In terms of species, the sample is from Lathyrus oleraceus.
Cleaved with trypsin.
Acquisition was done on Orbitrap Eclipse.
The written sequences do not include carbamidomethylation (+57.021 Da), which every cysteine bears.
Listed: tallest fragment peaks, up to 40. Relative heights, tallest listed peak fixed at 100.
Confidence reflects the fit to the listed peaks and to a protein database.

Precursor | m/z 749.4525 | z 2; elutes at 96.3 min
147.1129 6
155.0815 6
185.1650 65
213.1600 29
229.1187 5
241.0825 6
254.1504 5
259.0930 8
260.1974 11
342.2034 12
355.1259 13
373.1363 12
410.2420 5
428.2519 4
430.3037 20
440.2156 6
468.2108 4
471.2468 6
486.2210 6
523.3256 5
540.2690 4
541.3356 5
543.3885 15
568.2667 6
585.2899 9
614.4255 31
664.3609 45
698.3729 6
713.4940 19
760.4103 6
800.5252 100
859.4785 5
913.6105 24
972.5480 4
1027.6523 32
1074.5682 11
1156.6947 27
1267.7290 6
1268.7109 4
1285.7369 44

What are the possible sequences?
LVEENISVALGILK
Est. probability: 90%
Alternatives: none in contention

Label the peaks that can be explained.
147.11 is y1 | 185.17 is a2 | 213.16 is b2 | 229.12 is internal VE | 241.08 is internal EE-H2O | 259.09 is internal EE | 260.20 is y2 | 342.20 is b3 | 355.13 is internal EEN-H2O | 373.14 is internal EEN | 430.30 is y4 | 471.25 is b4 | 486.22 is internal EENI | 543.39 is y5 | 568.27 is b5-NH3 | 585.29 is b5 | 614.43 is y6 | 698.37 is b6 | 713.49 is y7 | 800.53 is y8 | 913.61 is y9 | 1027.65 is y10 | 1156.69 is y11 | 1267.73 is y12-H2O | 1268.71 is y12-NH3 | 1285.74 is y12

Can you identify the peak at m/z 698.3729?
m/z 698.3729 is labelled b6, which refers to the first 6 residues (LVEENI), charge 1+.